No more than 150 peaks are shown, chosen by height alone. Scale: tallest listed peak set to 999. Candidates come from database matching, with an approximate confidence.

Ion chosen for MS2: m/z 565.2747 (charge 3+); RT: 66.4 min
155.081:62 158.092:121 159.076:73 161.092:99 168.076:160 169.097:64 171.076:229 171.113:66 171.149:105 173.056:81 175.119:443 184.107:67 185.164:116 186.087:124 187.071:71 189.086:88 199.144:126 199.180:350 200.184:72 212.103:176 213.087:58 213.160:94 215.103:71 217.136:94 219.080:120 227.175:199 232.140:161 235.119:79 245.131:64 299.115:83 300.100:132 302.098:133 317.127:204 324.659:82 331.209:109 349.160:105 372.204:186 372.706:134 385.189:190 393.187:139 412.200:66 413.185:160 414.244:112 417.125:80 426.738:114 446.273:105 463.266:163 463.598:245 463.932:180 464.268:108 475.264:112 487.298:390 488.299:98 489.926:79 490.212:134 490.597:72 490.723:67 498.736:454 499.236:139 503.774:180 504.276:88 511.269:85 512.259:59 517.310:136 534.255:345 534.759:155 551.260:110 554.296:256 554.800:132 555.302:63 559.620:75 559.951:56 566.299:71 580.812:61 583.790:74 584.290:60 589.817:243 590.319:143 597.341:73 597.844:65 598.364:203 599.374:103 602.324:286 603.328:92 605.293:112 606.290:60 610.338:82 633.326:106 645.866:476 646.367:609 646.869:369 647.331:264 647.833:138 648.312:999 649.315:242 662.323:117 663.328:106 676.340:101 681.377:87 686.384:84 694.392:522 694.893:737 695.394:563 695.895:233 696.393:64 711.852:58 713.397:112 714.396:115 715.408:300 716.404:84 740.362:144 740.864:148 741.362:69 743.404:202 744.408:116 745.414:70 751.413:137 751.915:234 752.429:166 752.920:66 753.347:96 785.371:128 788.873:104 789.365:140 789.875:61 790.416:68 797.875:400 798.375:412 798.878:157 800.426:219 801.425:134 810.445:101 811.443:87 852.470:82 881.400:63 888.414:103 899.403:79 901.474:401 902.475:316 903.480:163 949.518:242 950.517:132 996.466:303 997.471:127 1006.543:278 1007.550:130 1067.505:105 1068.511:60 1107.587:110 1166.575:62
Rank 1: [Gln->pyro-Glu]-QGM[Oxidation]IVVAPNHPGTMSR
Match confidence: very strong, 99%
Other possibilities: none in contention
Elemental formula: C71H116N22O22S2 | Precursor mass error: -3.1 ppm | Matched intensity: 18% | Bonds covered: 10 of 15 | Source protein: Dienelactone hydrolase (SPO0508, Q5LW35) | Precursor neutral mass: 1692.802 Da | Residues the ladder does not order: Q1-I4, G12-T13, M14-S15
Labelled peaks: y1-NH3 (158.092); y1 (175.119); y6^2 (324.659); y3 (393.187); y9^2 (498.736); y9^2+i (499.236); y10^2 (534.255); y10^2+i (534.759); y5 (551.260); y11^2 (583.790); y11^2+i (584.290); y12^2 (633.326); y6 (648.312); y6+i (649.315); y7 (785.371); y8-H2O (881.400); y8 (899.403); y9 (996.466); y9+i (997.471); y10 (1067.505); y10+i (1068.511); y11 (1166.575)
Looks chimeric with: STNPPNLRPDLAPAAR, 3+, precursor 563.97. Ions: b2 (189.086); y4 (414.244); y6 (598.364); y7 (713.397); y8 (810.445)

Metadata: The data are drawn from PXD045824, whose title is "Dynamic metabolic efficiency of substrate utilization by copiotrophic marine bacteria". Organisms in this study: Alteromonas macleodii and Ruegeria pomeroyi DSS-3. The protein sample was treated with trypsin for digestion. Source instrument: Orbitrap Fusion.